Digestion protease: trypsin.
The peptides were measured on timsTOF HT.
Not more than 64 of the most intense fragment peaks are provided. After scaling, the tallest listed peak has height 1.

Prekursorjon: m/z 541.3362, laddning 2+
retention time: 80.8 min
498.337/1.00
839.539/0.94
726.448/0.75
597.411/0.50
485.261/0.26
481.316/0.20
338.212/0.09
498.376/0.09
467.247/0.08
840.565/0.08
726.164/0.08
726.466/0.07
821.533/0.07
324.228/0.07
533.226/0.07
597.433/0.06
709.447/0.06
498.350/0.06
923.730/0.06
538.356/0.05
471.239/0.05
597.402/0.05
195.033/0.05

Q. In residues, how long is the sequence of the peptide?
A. It contains 9 residues.

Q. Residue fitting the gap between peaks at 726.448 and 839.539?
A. Here the gap is 113.091, a match for leucine or isoleucine (L/I) with its residue mass of 113.084.

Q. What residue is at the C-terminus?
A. It is arginine (R).

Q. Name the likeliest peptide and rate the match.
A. EILEVPLLR
ID confidence: very strong
Other contenders: none close

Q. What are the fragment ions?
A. 324.23 int(PLL) | 338.21 b3-H2O | 467.25 b4-H2O | 481.32 y4-NH3 | 485.26 b4 | 498.34 y4 | 597.41 y5 | 726.45 y6 | 821.53 y7-H2O | 839.54 y7